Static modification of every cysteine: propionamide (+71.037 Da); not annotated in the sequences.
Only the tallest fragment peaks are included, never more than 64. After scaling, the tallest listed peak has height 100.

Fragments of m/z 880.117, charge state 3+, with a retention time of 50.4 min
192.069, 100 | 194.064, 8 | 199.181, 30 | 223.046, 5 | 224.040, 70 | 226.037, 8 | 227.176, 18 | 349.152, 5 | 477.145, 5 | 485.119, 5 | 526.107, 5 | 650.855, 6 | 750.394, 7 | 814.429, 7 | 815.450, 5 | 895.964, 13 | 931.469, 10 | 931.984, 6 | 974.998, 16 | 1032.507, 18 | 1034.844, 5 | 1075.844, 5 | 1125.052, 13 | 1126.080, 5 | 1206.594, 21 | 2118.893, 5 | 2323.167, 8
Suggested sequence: LIYGQDSAYQSIAHYRPISNVSR
P(correct): 90%
Molecular formula: C117H180N34O36
Theoretical neutral mass: 2637.3299 Da
Explained intensity: 39%
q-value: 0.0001
Measured neutral mass: 2637.329 Da
Order taken from the database: G4-Q5, S11-R23
Ions assigned: 750.394 = y13^2, 814.429 = y14^2, 895.964 = y15^2, 931.469 = y16^2, 974.998 = y17^2, 1032.507 = y18^2, 1125.052 = y20^2, 1206.594 = y21^2, 227.176 = b2, 199.181 = a2, 349.152 = int(YGQ)

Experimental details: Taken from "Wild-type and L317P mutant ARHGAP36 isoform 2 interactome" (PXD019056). Organism(s): Mus musculus. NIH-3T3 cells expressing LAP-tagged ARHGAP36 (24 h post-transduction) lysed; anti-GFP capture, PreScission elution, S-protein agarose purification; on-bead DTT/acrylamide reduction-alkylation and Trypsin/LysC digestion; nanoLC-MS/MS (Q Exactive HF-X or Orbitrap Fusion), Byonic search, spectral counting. Conditions of this sample: strain: NIH-3T3; material: fibroblast cells; treatment: retroviral transduction of ARHGAP36-LAP; time: 24 hours after transduction; medium: DMEM with 10% calf serum; extract: LAP tandem affinity purification (anti-GFP and S-protein beads), on-bead digest. Peptides were generated by digestion with trypsin.